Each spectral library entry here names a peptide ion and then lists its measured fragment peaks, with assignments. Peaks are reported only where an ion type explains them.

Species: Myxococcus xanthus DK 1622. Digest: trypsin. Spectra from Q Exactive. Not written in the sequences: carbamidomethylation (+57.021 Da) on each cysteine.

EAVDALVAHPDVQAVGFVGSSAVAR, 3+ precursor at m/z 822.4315
173.092	14	a2
175.119	28	y1
183.077	9	b2-H2O
201.087	29	b2
228.134	6	int(VQ)
282.145	8	b3-H2O
286.140	8	int(AVD)
300.156	11	b3
357.178	6	int(AVDA)
397.171	12	b4-H2O
399.226	7	int(VDAL)
468.210	17	b5-H2O
503.294	6	y5
581.293	10	b6-H2O
590.327	18	y6
599.303	8	b6
616.328	7	y13-NH3++
647.348	100	y7
673.340	7	b13++
708.858	14	b14++
746.417	43	y8
893.484	23	y9
906.470	7	b9
933.995	9	y19++
950.505	98	y10
1049.571	16	y11
1083.576	10	y22++
1120.612	11	y12
1217.625	11	b12
1345.674	8	b13
1559.813	14	y16
1572.800	6	b16
Probability: 99%